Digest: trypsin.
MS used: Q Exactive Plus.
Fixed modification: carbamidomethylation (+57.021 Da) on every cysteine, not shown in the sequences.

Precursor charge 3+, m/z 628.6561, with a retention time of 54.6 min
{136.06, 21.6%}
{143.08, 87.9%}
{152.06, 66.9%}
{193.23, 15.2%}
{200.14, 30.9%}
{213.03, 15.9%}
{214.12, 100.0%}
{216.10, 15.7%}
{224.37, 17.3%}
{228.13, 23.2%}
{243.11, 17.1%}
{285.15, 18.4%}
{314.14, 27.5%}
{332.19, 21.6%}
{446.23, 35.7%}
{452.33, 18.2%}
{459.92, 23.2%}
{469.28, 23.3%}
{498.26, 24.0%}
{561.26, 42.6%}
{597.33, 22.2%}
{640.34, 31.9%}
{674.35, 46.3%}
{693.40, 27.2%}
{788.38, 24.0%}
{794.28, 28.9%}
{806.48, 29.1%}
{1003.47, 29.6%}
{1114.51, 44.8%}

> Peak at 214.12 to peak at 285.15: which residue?
Measured gap 71.03 versus residue mass 71.04: a match to alanine (A).

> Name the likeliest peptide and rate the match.
[Carbamyl]-VAAQNLIQNTNIDNGQK 0.85

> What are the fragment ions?
b1 = 143.08 | NL-CO internal = 200.14 | b2 = 214.12 | NT internal = 216.10 | NL internal = 228.13 | QN internal = 243.11 | b3 = 285.15 | AQN internal = 314.14 | y3 = 332.19 | y4 = 446.23 | y5 = 561.26 | b6 = 640.34 | y6 = 674.35 | y7 = 788.38 | y9 = 1003.47 | y10-NH3 = 1114.51

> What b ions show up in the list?
b1, b2, b3 and b6.